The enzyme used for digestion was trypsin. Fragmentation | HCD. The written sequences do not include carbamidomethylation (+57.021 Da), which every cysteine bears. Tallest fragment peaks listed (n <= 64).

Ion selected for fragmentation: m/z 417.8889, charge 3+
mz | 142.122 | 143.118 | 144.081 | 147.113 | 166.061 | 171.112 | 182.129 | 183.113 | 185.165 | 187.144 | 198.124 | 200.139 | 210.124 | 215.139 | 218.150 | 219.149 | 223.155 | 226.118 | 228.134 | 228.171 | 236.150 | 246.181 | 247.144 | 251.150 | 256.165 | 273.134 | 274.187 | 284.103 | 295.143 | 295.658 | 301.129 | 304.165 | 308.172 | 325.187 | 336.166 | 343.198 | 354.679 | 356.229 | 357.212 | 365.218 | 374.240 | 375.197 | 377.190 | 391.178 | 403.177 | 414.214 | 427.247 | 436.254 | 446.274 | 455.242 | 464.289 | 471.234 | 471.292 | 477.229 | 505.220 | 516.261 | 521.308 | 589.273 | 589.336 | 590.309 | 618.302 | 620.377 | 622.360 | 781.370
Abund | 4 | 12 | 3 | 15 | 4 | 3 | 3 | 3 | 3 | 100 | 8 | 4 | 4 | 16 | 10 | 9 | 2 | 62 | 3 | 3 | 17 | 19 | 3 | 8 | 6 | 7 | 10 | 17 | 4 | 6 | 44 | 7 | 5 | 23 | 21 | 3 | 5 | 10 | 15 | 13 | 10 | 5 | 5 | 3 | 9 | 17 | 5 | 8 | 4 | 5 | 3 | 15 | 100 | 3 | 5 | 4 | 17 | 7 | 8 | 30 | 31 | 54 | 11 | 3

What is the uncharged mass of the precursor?
Result 1250.645 Da; calc: (m/z − 1.00728) × 3.

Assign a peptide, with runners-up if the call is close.
YHLGFYPQVK
ID confidence: 99%

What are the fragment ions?
ion	m/z
y1+	147.113
y2-H2O+	228.171
y4++	236.150
y2+	246.181
a2+	273.134
b2+	301.129
int(HLG)	308.172
int(PQV)	325.187
y3-H2O+	356.229
y3-NH3+	357.212
y3+	374.240
b3+	414.214
int(HLGF)	455.242
b4+	471.234
y4+	471.292
a5+	590.309
b5+	618.302
b6+	781.370

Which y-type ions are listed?
y1, y2, y3 and y4.

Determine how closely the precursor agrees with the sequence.
With a calculated m/z of 417.8889, the error comes to +0.1 ppm.